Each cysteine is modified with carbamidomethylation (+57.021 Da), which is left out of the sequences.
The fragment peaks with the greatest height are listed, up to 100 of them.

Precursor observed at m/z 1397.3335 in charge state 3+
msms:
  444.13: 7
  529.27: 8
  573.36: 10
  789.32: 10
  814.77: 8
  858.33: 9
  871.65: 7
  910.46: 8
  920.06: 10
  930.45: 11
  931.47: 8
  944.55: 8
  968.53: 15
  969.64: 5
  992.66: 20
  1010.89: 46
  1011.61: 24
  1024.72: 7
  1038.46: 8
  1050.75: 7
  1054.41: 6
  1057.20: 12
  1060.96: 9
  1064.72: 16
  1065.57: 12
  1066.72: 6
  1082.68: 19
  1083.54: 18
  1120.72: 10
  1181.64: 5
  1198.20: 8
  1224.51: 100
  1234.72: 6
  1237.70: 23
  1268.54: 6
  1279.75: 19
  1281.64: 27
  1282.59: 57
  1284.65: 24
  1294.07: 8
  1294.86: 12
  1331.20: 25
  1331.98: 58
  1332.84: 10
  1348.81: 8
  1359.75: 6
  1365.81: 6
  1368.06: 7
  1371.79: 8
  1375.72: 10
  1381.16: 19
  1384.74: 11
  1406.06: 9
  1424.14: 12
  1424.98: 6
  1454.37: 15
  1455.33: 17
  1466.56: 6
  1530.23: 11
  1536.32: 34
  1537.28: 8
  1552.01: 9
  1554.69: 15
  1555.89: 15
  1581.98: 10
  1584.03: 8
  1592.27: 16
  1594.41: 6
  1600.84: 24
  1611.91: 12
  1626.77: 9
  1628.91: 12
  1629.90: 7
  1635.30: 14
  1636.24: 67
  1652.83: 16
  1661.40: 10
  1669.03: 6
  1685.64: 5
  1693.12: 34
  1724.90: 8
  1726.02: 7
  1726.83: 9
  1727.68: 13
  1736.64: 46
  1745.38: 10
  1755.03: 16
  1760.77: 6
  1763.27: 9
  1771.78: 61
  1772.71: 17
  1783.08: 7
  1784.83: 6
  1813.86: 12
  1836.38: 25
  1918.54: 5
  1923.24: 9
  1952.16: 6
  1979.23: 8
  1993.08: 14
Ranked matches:
1. AGEVYEASNAQYFVVDPVMVCK[Label:13C(6)15N(2)]GEDEVLNPGNTEAMIK[Label:13C(6)15N(2)] (firm)
Mods: a heavy SILAC label on K22 and a heavy SILAC label on K38; Error: +2.9 ppm; Matched intensity: 32%; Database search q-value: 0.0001; Protein: pyridoxal kinase (thiD, A0A0H3K777); Position in protein: 90-127; Species: Staphylococcus aureus; Precursor neutral mass: 4188.979 Da
Explained peaks:
- 789.32: b(8)-H2O
- 871.65: y(8)
- 968.53: y(9)
- 969.64: y(9)+i
- 1010.89: y(18)(2+)
- 1060.96: y(19)(2+) or y(28)-H2O(3+)
- 1082.68: y(10)
- 1224.51: y(22)(2+) or y(33)(3+)
- 1281.64: y(23)(2+)
- 1294.86: y(12)
- 1331.20: y(24)(2+)
- 1371.79: y(25)-H2O(2+)
- 1381.16: y(25)(2+)
- 1454.37: y(26)(2+)
- 1554.69: b(28)(2+)
- 1600.84: a(15)
- 1611.91: b(29)(2+)
- 1628.91: b(15)
- 1629.90: b(15)+i
- 1635.30: y(29)(2+)
- 1724.90: y(16)
- 1726.02: y(16)+i
- 1726.83: b(16)-NH3 or y(31)-H2O(2+)
- 1771.78: y(32)(2+)

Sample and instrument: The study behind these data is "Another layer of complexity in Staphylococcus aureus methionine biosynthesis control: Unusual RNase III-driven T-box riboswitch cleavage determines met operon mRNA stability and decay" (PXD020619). The biological source of the sample is Staphylococcus aureus subsp. aureus str. Newman. Cleaved with trypsin. Fragmented using CID. Low-resolution MS/MS; allow 0.5 m/z on fragment masses.